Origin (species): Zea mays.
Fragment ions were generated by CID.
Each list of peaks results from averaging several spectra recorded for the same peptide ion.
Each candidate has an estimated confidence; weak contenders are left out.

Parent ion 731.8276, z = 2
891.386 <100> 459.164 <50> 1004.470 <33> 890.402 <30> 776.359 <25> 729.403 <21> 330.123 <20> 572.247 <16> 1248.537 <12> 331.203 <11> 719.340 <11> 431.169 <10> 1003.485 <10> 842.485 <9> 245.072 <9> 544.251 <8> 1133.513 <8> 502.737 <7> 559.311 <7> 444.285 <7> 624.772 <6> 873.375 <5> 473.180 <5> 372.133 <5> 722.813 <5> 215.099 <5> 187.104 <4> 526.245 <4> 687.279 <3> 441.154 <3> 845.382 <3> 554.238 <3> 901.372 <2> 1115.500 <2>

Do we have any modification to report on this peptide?
Yes. What should be reported: deamidation on N6 and carbamidomethylation on C8.

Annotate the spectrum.
a2 187.104; b2 215.099; internal DE 245.072; b3 330.123; y3 331.203; a4 431.169; b4-H2O 441.154; y4 444.285; b4 459.164; internal DEIN[Deamidated] 473.180; y9 2+ 502.737; a5 544.251; b5-H2O 554.238; y5 559.311; b5 572.247; y11 2+ 624.772; b6 687.279; y6 719.340; p-H2O 2+ 722.813; y7 776.359; y8-H2O 873.375; y8 891.386; y9 1004.470; y10-H2O 1115.500; y10 1133.513; y11 1248.537

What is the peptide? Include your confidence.
  DVDEIN[Deamidated]GC[Carbamidomethyl]DIGVR (secure)

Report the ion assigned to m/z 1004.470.
The identity of the m/z 1004.470 peak is y9: the last 9 residues (INGCDIGVR), charge 1+.